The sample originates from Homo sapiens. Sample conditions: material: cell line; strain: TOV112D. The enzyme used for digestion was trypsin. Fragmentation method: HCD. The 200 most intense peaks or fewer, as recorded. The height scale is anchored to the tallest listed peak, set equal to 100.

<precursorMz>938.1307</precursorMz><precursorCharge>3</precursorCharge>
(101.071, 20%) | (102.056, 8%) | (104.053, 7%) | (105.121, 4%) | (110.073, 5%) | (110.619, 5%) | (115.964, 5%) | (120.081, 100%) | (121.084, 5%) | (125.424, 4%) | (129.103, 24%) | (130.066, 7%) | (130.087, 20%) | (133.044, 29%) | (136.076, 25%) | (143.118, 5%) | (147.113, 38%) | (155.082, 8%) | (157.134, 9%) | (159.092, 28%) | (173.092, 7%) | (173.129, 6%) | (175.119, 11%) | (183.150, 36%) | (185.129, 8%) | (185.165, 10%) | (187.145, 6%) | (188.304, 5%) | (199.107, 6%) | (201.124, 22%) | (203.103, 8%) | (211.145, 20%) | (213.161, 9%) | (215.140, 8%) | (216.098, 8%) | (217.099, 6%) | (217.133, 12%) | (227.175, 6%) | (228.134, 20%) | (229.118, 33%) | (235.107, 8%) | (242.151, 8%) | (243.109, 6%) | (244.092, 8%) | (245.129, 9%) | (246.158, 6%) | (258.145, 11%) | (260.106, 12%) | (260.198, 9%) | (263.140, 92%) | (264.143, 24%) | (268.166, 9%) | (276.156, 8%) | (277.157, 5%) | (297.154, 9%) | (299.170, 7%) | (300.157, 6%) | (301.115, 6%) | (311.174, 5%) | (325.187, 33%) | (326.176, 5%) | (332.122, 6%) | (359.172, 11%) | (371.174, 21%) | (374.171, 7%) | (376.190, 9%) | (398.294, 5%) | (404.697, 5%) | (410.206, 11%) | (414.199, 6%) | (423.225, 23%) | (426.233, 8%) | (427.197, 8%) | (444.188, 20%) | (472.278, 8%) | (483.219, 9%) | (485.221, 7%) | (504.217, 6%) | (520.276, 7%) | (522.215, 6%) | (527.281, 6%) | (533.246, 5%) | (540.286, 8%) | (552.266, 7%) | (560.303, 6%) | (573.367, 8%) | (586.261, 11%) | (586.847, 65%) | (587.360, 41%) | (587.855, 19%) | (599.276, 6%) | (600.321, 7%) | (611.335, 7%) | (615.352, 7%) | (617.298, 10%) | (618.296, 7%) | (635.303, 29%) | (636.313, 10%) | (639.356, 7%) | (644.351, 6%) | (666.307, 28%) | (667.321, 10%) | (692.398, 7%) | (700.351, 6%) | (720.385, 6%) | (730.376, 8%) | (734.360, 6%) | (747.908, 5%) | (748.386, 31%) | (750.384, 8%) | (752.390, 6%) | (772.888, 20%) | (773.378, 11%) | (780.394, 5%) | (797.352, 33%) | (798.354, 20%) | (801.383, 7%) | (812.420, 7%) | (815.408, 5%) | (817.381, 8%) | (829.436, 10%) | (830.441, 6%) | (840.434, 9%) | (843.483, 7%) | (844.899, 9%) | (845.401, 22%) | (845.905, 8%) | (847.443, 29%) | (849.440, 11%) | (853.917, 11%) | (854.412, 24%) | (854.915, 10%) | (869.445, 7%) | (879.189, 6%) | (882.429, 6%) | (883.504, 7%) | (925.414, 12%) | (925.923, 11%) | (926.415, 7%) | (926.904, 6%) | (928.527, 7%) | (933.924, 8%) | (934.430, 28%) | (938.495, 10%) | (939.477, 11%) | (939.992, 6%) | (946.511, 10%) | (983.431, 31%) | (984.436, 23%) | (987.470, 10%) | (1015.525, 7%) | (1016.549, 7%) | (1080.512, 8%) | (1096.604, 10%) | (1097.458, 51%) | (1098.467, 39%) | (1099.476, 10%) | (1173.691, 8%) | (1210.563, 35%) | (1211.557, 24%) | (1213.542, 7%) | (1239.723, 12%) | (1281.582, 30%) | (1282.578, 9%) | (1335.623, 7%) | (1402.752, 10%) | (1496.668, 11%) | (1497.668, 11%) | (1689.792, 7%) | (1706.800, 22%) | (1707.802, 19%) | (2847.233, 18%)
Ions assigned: 147.11 -> y1, 276.16 -> y2, 423.23 -> y3, 552.27 -> y4, 666.31 -> y5, 797.35 -> y6, 983.43 -> y7, 1097.46 -> y8, 1210.56 -> y9, 1281.58 -> y10, 1496.67 -> y12, 1706.80 -> y14, 853.92 -> y14^2, 933.92 -> y15^2, 229.12 -> b2, 376.19 -> b3, 635.30 -> b6, 748.39 -> b7, 847.44 -> b8, 946.51 -> b9, 129.10 -> y1-H2O, 130.09 -> y1-NH3, 258.15 -> y2-H2O, 130.07 -> y2-NH3^2, 483.22 -> y7-H2O^2, 1689.79 -> y14-NH3, 844.90 -> y14-H2O^2, 845.40 -> y14-NH3^2, 925.41 -> y15-NH3^2, 1080.51 -> y18-H2O^2, 617.30 -> b6-H2O, 730.38 -> b7-H2O, 829.44 -> b8-H2O, 928.53 -> b9-H2O, 201.12 -> a2, 155.08 -> internal-TA-H2O, 157.13 -> internal-AL-CO, 173.09 -> internal-TA, 183.15 -> internal-PL-CO, 185.13 -> internal-AL, 185.17 -> internal-LV-CO, 211.15 -> internal-PL, 213.16 -> internal-LV, 216.10 -> internal-NT, 217.10 -> internal-FS-H2O, 228.13 -> internal-LN, 235.11 -> internal-FS, 244.09 -> internal-NE, 260.11 -> internal-VC(cam), 299.17 -> internal-ALN, 325.19 -> internal-PLN, 359.17 -> internal-VVC(cam), 371.17 -> internal-C(cam)PL, 426.23 -> internal-PLNT, 485.22 -> internal-C(cam)PLN, 102.06 -> immonium E, 104.05 -> immonium M, 120.08 -> immonium F, 133.04 -> immonium C(cam), 159.09 -> immonium W, 121.08 -> immonium F M+1, 618.30 -> b6-H2O M+1, 798.35 -> y6 M+1, 830.44 -> b8-H2O M+1, 845.91 -> y14-NH3^2 M+1, 925.92 -> y15-NH3^2 M+1, 984.44 -> y7 M+1, 1098.47 -> y8 M+1, 1099.48 -> y8 M+2, 1211.56 -> y9 M+1, 1282.58 -> y10 M+1, 1497.67 -> y12 M+1, 1707.80 -> y14 M+1
Leading candidate: LDFSTALVVC(cam)PLNTALNWMNEFEK
Probability: 99%
Theoretical neutral mass: 2811.3612 Da | Error: +3.2 ppm | Share of listed intensity explained: 56% | Source protein: Transcriptional regulator ATRX (ATRX, P46100) | Species: Homo sapiens | Observed mass: 2811.370 Da | Order not fixed by the main ion series: L1-D2, S4-A6, P11-L12, N13-T14